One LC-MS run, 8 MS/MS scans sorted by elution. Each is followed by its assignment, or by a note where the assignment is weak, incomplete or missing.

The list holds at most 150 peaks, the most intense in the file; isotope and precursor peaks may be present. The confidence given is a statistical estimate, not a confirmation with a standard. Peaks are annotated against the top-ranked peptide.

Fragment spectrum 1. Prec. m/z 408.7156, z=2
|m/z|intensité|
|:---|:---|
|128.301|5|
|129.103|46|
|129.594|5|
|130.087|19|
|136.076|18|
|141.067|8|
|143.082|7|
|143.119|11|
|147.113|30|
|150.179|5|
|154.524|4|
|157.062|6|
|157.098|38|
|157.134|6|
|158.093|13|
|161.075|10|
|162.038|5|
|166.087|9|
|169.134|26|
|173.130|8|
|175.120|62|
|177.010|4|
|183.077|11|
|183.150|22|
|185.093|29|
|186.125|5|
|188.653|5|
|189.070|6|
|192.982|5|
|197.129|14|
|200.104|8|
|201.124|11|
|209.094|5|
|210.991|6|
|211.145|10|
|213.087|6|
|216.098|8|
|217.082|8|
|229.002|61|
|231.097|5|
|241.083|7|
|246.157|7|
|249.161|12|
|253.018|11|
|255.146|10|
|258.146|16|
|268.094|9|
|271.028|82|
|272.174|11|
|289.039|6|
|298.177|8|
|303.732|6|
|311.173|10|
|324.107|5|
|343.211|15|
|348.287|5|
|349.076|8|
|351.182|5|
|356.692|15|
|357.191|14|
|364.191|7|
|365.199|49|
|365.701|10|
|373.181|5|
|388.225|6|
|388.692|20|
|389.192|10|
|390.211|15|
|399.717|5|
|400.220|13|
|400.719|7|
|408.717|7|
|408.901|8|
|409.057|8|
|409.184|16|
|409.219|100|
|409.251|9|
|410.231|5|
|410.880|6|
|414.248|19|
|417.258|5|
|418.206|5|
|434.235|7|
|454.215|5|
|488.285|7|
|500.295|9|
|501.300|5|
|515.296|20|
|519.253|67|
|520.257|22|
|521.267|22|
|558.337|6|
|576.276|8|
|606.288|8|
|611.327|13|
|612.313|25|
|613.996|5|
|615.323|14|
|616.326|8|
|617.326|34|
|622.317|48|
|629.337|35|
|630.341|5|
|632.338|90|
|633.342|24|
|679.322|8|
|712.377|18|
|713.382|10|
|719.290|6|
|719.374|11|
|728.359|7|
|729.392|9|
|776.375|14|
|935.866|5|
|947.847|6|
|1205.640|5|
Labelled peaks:
y1 +R	175.12
y3 +QS	390.21
y4 +E	519.25
y5 +L	632.34
y6 +P	729.39
y6^2	365.20
b2 +SP	185.09
b3 +L	298.18
y1-NH3	158.09
y3-NH3	373.18
a2	157.10
prec^2	408.72
y6^2 iso1	365.70
y4 iso1	520.26
y5 iso1	633.34
Call: SPLEQSR
Confidence: fair, 75%

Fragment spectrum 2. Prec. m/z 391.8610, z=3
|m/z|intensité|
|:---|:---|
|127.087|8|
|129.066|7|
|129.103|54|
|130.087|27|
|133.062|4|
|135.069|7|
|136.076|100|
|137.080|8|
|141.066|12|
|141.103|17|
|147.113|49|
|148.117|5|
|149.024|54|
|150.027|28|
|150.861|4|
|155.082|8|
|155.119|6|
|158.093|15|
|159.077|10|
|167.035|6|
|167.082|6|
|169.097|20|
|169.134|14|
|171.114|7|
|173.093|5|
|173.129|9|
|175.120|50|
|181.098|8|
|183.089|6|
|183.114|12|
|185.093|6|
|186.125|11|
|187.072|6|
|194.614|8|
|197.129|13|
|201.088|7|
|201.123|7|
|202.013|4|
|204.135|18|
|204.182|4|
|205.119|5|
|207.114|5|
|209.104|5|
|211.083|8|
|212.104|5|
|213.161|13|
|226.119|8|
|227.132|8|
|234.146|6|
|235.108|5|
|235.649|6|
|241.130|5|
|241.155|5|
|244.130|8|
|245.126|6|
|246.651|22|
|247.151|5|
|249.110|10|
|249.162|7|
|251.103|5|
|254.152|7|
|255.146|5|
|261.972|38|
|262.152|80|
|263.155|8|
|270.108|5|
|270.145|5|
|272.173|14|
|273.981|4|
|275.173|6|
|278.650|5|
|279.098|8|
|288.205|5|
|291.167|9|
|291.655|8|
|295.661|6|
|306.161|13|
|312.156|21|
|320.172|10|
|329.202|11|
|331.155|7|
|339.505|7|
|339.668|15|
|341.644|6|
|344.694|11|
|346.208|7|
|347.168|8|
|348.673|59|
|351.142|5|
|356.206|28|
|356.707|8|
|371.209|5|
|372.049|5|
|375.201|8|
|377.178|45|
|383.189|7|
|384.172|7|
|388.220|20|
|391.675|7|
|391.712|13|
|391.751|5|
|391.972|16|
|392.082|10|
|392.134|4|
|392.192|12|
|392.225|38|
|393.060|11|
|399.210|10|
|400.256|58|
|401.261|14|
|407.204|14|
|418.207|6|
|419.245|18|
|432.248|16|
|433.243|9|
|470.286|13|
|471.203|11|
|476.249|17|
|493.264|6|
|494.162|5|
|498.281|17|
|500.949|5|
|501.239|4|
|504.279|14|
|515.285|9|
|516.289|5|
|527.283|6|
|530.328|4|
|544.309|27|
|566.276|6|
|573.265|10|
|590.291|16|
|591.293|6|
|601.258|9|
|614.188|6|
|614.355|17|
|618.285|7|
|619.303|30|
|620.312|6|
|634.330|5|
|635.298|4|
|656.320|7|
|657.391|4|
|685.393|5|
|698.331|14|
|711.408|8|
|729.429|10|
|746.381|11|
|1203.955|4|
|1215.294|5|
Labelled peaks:
y1 +R	175.12
y2 +S	262.15
y3 +D	377.18
y4 +V	476.25
y5 +N	590.29
b3 +M[Oxidation]VH	384.17
b4 +S	471.20
b6 +LN	698.33
y1-NH3	158.09
y2-NH3	245.13
y5-NH3	573.27
b2-CH4SO	183.11
b3-CH4SO	320.17
b4-CH4SO	407.20
b5-H2O	566.28
b6-CH4SO	634.33
y2 iso1	263.16
y5 iso1	591.29
Call: M[Oxidation]VHSLNVDSR
Confidence: good, 95%

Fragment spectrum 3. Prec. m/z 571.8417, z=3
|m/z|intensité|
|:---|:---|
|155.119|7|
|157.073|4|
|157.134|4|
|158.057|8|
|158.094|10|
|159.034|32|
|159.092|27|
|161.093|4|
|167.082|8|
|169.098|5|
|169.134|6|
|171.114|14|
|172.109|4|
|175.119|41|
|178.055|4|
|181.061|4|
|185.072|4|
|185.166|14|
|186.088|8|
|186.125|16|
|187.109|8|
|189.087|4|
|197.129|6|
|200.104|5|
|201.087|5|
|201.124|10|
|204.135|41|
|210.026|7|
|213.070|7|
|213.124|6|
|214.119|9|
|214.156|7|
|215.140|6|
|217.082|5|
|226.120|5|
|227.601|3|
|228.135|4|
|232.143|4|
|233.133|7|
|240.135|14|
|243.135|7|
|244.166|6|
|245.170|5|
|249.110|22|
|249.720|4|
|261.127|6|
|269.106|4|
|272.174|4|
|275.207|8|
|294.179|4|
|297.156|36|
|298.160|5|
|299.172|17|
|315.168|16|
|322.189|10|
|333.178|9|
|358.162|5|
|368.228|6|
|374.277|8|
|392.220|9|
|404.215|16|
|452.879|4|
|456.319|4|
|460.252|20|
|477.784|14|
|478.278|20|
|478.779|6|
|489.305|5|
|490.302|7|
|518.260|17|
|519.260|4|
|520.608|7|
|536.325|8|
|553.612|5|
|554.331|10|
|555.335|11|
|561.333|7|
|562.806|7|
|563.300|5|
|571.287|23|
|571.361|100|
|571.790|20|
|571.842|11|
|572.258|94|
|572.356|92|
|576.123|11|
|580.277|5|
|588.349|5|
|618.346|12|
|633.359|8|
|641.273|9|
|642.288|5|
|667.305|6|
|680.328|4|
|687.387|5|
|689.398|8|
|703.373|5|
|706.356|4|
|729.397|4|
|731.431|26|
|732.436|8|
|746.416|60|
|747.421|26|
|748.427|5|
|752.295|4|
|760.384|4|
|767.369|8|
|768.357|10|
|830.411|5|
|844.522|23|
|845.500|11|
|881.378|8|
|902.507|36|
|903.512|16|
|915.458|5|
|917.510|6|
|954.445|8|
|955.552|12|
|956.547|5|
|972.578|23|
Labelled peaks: none made
Call: unknown
Seems to contain ions of: AVQLLEDVKK (2+), giving b2 171.11, y2 275.21, b3 299.17, y3 374.28, y4 489.31, y5 618.35, y6 731.43, y8 972.58

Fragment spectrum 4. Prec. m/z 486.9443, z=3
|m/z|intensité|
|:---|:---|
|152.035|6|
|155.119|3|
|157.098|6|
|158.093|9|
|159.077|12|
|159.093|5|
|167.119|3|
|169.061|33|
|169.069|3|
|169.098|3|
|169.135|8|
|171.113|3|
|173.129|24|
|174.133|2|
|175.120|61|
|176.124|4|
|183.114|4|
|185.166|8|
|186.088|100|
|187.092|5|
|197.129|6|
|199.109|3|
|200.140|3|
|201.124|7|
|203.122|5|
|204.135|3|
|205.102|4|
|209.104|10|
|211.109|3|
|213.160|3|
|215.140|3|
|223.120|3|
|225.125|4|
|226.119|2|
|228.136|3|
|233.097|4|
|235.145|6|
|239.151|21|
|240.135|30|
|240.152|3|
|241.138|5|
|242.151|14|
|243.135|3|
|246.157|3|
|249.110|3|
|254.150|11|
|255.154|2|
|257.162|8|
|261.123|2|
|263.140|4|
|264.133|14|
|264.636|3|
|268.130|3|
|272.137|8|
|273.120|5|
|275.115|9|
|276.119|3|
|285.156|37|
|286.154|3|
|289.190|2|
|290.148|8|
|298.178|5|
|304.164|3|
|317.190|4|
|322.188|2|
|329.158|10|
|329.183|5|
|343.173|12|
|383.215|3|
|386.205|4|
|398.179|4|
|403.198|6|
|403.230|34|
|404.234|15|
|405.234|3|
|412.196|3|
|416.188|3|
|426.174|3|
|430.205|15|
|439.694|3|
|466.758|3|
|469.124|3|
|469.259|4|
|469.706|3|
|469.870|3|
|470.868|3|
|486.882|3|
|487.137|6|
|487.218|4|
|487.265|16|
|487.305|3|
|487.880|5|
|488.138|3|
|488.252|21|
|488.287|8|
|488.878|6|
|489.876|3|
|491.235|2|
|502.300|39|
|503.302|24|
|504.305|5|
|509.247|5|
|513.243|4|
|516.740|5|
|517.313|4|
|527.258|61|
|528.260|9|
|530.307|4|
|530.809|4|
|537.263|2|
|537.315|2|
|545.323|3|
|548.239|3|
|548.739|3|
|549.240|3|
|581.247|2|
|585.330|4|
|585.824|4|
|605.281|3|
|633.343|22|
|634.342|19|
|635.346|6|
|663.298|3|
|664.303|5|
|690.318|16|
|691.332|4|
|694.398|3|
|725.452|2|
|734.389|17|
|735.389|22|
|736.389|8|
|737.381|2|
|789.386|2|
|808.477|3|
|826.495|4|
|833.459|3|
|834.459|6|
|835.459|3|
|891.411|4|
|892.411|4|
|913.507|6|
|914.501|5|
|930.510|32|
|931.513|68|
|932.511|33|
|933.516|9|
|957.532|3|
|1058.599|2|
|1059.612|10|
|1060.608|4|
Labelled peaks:
y1 +R	175.12
y2 +D	290.15
y3 +L	403.23
y4 +V	502.30
y5 +M	633.34
y6 +T	734.39
y7 +V	833.46
y8 +P	930.51
y9 +K	1058.60
b2 +AS	159.08
y1-NH3	158.09
y2-H2O	272.14
y2-NH3	273.12
y3-NH3	386.21
b3-H2O	254.15
int. PVT	298.18
int. SIQ	329.18
y1 iso1	176.12
b3-H2O iso1	255.15
y3 iso1	404.23
y3 iso2	405.23
y4 iso1	503.30
y4 iso2	504.31
y5 iso1	634.34
y5 iso2	635.35
y6 iso1	735.39
y6 iso2	736.39
y7 iso1	834.46
y7 iso2	835.46
y8 iso1	931.51
y8 iso2	932.51
y8 iso3	933.52
y9 iso1	1059.61
y9 iso2	1060.61
Call: ASIQKPVTMVLDR picked at isotope +1
Confidence: good, 90%

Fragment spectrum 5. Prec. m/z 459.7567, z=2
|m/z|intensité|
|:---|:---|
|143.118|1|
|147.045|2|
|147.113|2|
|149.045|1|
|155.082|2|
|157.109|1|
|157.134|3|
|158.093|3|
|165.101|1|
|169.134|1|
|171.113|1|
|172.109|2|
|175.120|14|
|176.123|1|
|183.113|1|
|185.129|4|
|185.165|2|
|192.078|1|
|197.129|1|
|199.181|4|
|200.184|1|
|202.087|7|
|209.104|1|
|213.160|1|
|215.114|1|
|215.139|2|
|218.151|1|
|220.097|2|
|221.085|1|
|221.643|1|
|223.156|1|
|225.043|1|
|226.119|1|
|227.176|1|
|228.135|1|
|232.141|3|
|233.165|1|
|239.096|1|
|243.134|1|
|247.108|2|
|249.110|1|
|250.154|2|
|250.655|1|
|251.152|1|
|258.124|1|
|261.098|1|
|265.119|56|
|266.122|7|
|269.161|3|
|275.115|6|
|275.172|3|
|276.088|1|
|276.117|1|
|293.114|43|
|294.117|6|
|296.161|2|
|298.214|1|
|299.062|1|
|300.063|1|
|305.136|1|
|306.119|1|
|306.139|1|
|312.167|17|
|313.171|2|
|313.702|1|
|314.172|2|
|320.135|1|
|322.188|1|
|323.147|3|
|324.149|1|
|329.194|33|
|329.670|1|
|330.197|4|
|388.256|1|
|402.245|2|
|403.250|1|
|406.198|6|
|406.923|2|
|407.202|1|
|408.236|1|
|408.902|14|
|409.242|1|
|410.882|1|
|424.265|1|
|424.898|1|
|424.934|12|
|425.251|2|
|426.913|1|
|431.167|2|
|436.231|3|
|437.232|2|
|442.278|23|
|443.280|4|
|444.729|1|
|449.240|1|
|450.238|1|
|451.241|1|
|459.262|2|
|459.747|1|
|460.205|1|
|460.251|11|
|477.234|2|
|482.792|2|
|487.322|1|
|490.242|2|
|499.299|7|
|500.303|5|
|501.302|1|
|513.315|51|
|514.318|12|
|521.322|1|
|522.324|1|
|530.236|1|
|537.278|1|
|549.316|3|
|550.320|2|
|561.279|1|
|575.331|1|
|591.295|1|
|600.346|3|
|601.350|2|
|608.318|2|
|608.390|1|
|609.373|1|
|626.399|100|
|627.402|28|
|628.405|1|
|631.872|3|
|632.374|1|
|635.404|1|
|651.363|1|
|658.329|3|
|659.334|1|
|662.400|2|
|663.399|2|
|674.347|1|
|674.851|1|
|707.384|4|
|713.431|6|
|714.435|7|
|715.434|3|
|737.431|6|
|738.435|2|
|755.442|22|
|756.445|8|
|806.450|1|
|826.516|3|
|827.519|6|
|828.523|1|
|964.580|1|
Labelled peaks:
y1 +R	175.12
y2 +G	232.14
y3 +P	329.19
y4 +L	442.28
y4^2	221.64
y5 +A	513.32
y6 +L	626.40
y6^2	313.70
y7 +E	755.44
b2 +YE	293.11
b3 +L	406.20
b4 +A	477.23
y1-H2O	157.11
y1-NH3	158.09
y2-NH3	215.11
y3-NH3	312.17
y4-H2O	424.27
y4-NH3	425.25
y6-NH3	609.37
y7-H2O	737.43
a2	265.12
a4	449.24
prec-NH3^2	451.24
int. PG	155.08
int. LA-CO	157.13
int. LA	185.13
int. EL-CO	215.14
int. EL	243.13
int. ELA-H2O	296.16
int. LAL	298.21
int. ELA	314.17
y1 iso1	176.12
a2 iso1	266.12
b2 iso1	294.12
y3-NH3 iso1	313.17
y3 iso1	330.20
b3 iso1	407.20
y4 iso1	443.28
y5 iso1	514.32
y6 iso1	627.40
y6 iso2	628.41
y7-H2O iso1	738.44
y7 iso1	756.45
Call: YELALPGR
Confidence: firm, 98%
Probably mixed in: ILNAHIITPGAVR (3+), giving b2 227.18, y4 402.25, y5 499.30, b5 549.32, y6 600.35, b6 662.40, y7 713.43, y8 826.52

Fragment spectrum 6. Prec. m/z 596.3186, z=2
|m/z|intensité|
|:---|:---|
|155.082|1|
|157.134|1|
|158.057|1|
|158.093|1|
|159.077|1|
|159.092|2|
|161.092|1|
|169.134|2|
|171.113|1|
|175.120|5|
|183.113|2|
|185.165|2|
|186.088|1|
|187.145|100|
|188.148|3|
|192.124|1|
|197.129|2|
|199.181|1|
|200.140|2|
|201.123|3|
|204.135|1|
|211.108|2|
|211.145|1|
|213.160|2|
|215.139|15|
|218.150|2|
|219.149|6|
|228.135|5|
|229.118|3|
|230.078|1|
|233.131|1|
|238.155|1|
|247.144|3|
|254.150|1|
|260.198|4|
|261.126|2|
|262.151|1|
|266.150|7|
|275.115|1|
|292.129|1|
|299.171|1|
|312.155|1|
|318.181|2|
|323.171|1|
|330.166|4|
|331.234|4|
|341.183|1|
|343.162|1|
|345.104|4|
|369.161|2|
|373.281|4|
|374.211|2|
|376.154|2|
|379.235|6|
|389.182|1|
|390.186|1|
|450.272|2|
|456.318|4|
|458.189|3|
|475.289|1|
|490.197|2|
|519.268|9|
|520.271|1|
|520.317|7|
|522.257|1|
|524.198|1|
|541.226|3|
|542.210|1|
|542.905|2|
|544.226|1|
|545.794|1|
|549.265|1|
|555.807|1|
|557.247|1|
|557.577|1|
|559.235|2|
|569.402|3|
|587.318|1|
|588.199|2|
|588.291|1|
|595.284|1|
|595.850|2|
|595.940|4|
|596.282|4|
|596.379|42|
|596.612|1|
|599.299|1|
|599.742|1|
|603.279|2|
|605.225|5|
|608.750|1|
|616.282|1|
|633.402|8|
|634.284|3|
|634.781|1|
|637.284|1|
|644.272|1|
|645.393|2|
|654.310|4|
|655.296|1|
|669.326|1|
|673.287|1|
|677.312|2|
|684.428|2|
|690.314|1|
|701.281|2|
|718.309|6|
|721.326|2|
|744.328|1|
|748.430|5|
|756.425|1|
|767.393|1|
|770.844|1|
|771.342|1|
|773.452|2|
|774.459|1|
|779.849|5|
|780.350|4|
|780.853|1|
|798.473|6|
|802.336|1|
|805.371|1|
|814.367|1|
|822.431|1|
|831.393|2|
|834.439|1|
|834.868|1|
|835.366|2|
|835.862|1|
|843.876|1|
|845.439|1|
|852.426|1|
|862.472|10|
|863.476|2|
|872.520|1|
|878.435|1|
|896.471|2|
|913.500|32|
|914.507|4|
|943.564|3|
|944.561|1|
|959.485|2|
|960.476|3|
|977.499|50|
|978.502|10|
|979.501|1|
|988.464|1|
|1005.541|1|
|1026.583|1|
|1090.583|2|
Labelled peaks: none made
Call: no confident match

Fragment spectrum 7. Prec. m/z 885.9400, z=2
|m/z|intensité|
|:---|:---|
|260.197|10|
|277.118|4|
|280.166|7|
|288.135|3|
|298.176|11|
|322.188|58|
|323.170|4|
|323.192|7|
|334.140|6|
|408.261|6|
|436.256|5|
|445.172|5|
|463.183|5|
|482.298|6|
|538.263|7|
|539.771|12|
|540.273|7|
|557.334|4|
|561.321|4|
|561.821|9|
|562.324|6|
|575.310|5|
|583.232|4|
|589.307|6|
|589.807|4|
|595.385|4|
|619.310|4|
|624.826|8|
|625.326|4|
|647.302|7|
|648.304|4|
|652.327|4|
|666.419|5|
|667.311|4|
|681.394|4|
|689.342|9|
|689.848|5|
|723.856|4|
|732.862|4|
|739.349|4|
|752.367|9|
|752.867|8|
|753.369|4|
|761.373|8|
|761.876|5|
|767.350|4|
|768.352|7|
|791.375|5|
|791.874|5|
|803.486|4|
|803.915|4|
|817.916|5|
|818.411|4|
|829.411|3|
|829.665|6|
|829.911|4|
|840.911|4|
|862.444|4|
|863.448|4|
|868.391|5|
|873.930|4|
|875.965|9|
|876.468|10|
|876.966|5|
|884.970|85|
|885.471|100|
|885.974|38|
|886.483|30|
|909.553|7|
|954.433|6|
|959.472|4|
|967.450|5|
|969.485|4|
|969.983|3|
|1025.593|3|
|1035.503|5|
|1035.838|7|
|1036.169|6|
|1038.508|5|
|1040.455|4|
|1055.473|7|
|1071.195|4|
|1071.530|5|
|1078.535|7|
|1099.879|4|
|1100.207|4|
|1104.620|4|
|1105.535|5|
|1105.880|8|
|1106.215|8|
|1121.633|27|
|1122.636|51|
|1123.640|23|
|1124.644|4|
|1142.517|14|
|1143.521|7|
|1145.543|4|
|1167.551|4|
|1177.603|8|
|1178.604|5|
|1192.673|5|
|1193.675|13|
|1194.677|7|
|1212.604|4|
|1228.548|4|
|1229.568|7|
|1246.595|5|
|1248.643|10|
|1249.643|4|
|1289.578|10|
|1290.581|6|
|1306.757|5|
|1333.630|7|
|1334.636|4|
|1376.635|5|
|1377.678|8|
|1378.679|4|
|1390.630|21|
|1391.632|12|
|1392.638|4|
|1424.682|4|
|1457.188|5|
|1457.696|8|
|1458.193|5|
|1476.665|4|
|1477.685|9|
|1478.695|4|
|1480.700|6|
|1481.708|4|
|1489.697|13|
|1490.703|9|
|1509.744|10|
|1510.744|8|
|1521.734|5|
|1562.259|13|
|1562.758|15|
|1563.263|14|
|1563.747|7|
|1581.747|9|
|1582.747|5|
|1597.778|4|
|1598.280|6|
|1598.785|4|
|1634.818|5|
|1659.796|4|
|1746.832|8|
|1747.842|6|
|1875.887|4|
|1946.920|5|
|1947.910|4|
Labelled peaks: none made
Call: not identified

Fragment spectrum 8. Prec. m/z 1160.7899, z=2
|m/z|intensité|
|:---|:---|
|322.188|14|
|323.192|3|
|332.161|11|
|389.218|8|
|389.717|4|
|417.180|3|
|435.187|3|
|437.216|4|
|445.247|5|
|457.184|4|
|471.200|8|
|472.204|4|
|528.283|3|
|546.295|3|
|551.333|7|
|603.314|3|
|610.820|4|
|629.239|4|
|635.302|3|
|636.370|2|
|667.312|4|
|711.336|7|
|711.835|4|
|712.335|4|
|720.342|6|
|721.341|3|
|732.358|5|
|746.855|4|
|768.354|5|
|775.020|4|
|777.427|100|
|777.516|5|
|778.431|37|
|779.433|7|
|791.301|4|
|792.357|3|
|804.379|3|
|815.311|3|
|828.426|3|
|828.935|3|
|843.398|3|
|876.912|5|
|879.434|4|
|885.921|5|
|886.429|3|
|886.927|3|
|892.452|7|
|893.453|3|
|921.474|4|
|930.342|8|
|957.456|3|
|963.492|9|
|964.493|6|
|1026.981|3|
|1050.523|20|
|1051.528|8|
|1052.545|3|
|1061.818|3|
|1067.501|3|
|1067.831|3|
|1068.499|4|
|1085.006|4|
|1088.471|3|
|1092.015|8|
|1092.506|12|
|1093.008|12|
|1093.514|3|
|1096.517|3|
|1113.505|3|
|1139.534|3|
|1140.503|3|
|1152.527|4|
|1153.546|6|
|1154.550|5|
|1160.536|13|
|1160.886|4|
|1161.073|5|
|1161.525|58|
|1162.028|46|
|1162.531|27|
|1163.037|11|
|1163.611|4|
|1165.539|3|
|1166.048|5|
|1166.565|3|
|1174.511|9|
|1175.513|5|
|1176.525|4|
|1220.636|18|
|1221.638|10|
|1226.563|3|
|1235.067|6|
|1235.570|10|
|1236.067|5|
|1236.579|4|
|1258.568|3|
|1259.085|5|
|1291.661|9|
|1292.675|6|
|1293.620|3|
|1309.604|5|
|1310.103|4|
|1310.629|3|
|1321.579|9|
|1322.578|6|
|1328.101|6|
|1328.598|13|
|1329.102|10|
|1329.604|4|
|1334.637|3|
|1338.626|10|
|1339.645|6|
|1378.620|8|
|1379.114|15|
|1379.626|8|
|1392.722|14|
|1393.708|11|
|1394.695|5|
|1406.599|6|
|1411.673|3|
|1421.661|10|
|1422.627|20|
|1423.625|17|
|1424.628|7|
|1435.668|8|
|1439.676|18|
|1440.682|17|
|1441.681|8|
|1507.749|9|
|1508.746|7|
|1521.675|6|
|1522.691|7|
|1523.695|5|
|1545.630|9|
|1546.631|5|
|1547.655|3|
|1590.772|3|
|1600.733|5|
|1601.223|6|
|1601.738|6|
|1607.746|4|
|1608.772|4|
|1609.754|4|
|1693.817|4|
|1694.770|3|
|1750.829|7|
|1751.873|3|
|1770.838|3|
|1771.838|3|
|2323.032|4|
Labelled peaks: none made
Call: no confident match

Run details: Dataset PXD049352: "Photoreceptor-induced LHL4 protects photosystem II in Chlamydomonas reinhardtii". In terms of species, the sample is from Chlamydomonas reinhardtii. The study examines how the LHC-like protein LHL4, induced by UV-B and blue light photoreceptor signalling in Chlamydomonas reinhardtii, protects photosystem II under light stress. Crosslinking mass spectrometry was applied to LHL4-containing blue native gel bands from thylakoids to map its interaction with monomeric photosystem II core complexes. The digestion used trypsin. The peptides were measured on Orbitrap Exploris 480.